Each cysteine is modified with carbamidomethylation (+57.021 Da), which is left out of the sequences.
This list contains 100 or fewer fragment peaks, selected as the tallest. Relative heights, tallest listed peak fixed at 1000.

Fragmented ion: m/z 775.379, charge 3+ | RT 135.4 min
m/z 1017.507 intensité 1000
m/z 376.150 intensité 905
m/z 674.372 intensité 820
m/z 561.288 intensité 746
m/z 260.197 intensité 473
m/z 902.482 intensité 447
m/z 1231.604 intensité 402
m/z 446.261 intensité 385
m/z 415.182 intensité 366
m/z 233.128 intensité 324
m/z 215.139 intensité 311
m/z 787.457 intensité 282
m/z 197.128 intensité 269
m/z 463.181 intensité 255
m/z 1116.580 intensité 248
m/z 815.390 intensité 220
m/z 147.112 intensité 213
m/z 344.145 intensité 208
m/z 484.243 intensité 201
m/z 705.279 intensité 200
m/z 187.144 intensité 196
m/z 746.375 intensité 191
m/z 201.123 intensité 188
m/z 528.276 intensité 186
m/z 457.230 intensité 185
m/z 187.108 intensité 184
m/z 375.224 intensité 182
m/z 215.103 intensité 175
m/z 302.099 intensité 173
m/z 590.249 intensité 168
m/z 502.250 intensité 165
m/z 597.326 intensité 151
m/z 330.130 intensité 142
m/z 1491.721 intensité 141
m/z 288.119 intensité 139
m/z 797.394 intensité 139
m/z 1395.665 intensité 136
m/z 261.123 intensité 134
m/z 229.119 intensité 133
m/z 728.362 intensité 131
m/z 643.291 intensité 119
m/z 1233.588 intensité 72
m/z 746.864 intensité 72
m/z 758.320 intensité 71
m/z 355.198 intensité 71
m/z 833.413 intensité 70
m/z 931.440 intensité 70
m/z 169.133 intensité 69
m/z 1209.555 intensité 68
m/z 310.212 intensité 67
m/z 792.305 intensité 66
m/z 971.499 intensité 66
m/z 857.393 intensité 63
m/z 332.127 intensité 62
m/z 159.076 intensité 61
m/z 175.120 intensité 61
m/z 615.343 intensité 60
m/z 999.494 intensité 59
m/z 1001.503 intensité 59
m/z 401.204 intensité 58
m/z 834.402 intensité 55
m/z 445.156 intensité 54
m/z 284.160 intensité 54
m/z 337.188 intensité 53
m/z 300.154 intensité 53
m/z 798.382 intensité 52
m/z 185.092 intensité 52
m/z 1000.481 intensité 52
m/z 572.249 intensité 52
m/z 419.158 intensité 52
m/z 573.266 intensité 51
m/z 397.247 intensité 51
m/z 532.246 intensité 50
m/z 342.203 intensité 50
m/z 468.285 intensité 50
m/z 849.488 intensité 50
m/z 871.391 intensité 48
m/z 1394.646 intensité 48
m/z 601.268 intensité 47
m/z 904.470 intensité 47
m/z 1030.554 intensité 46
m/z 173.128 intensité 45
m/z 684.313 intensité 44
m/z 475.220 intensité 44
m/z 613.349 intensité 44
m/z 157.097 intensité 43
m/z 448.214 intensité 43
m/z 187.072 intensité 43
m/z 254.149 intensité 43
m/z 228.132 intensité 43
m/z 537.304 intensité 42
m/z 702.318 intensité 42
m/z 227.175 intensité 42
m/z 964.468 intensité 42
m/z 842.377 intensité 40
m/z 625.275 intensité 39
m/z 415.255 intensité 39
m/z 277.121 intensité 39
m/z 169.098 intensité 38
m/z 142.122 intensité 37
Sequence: ITLSAEMSPYDVDDLLDADIK
Assignment confidence: 99%
Elemental formula: C101H162N22O38S | Calculated mass: 2323.1141 Da | Explained intensity: 78% | Bond coverage: 15 of 20 | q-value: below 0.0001 | Order not fixed by the main ion series: I1-T2, L3-S4, A5-M7, P9-Y10
Peaks accounted for: 147.112: y1, 260.197: y2, 375.224: y3, 446.261: y4, 561.288: y5, 674.372: y6, 787.457: y7, 902.482: y8, 1017.507: y9, 1116.580: y10, 1231.604: y11, 1491.721: y13, 215.139: b2, 415.255: b4, 746.375: b7, 833.413: b8, 999.494: y9-H2O, 1000.481: y9-NH3, 197.128: b2-H2O, 310.212: b3-H2O, 397.247: b4-H2O, 468.285: b5-H2O, 597.326: b6-H2O, 728.362: b7-H2O, 815.390: b8-H2O, 187.144: a2, 157.097: internal SP-CO, 159.076: internal SA, 173.128: internal LS-CO, 185.092: internal SP, 187.072: internal DA, 187.108: internal DV-CO, 201.123: internal LS, 215.103: internal DV, 227.175: internal LL, 229.119: internal DL, 233.128: internal PY-CO, 261.123: internal PY, 288.119: internal SAE, 300.154: internal LDA, 302.099: internal DAD, 330.130: internal DVD, 332.127: internal AEM, 342.203: internal DLL, 344.145: internal DDL, 376.150: internal PYD, 401.204: internal LSAE, 415.182: internal LDAD, 419.158: internal SAEM, 445.156: internal DVDD, 457.230: internal DDLL, 463.181: internal SPYD, 475.220: internal PYDV, 590.249: internal PYDVD

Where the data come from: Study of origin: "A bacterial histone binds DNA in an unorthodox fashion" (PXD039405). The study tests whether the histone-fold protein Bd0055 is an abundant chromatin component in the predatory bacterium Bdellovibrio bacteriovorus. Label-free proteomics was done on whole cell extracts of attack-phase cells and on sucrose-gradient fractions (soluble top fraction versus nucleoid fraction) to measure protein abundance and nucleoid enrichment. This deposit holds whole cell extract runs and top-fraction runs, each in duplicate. Sample conditions: organism: Bdellovibrio bacteriovorus; material: cells; extract: whole cell extract; method: Q Exactive, HCD, 120 min gradient. Protease used: trypsin. The data were collected using HCD fragmentation.